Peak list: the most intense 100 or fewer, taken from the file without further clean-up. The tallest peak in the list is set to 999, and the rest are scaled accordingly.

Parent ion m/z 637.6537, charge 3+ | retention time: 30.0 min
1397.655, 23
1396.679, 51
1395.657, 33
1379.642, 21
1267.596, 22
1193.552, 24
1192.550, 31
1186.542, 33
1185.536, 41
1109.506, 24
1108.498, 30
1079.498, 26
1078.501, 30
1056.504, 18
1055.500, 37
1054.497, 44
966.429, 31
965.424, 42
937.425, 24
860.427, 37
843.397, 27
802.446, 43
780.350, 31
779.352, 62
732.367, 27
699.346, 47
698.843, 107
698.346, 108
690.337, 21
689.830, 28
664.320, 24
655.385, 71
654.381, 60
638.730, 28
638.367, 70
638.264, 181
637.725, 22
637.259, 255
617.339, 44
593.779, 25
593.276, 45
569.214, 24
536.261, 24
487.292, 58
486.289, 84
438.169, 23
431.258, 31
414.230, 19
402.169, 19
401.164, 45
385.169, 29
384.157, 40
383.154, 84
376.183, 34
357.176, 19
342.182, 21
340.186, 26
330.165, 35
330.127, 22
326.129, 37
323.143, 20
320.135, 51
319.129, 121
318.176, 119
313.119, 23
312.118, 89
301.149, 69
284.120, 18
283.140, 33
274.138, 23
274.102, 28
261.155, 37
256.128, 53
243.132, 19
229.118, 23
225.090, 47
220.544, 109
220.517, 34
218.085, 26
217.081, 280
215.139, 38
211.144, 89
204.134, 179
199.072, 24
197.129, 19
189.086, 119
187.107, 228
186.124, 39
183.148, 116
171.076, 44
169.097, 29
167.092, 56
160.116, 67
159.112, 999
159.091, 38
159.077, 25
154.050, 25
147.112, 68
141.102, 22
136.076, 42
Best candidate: SVSELPIMH[Carbamidomethyl]QDWLNGK (90%)
Molecular formula: C84H131N23O26S; Error: +1.9 ppm; Cleavages seen: 12 of 15; Measured neutral mass: 1909.939 Da; Order not shown by the fragments: S1-V2, E4-L5, P6-I7
Peaks accounted for: [(159.112, "a2"), (217.081, "internal-SE"), (187.107, "b2"), (204.134, "y2"), (189.086, "internal-SE-28"), (318.176, "y3"), (183.148, "internal-LP-28"), (698.346, "y11^2"), (698.843, "y11^2+i"), (211.144, "internal-LP"), (301.149, "y3-17"), (147.112, "y1"), (160.116, "a2+i"), (779.352, "internal-PIMH[Carbamidomethyl]QD"), (256.128, "b3-18"), (699.346, "y11^2+2i"), (593.276, "y9^2"), (1054.497, "y8"), (617.339, "y5"), (1185.536, "y9"), (186.124, "y2-18"), (159.091, "imm(W)"), (215.139, "internal-EL-28"), (1055.500, "y8+i"), (326.129, "internal-MH[Carbamidomethyl]"), (860.427, "y7"), (330.165, "internal-SEL"), (1395.657, "y11"), (1186.542, "y9+i"), (431.258, "y4"), (780.350, "internal-PIMH[Carbamidomethyl]QD+i"), (169.097, "b2-18"), (385.169, "b4-18"), (689.830, "y11-17^2"), (732.367, "y6"), (843.397, "y7-17"), (340.186, "internal-ELP"), (218.085, "internal-SE+i"), (593.779, "y9^2+i"), (536.261, "internal-PIMH[Carbamidomethyl]"), (664.320, "internal-PIMH[Carbamidomethyl]Q"), (199.072, "internal-SE-18"), (569.214, "internal-MH[Carbamidomethyl]QD"), (438.169, "internal-H[Carbamidomethyl]QD"), (274.138, "b3"), (690.337, "y11-17^2+i"), (342.182, "internal-PIM"), (323.143, "internal-H[Carbamidomethyl]Q"), (414.230, "y4-17"), (243.132, "internal-EL"), (1056.504, "y8+2i")]

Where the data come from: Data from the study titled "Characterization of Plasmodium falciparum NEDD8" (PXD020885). The origin of the sample is Saccharomyces cerevisiae. Experimental condition: strain: BY4741; material: anti-HA immunoprecipitate of cell lysate; genotype: rub1 deletion expressing HA-tagged P. falciparum NEDD8; treatment: anti-HA immunoprecipitation; medium: YPD; extract: in-gel tryptic digest. The proteins had been digested by trypsin. The spectra come from Q Exactive HF, and fragmentation was by HCD.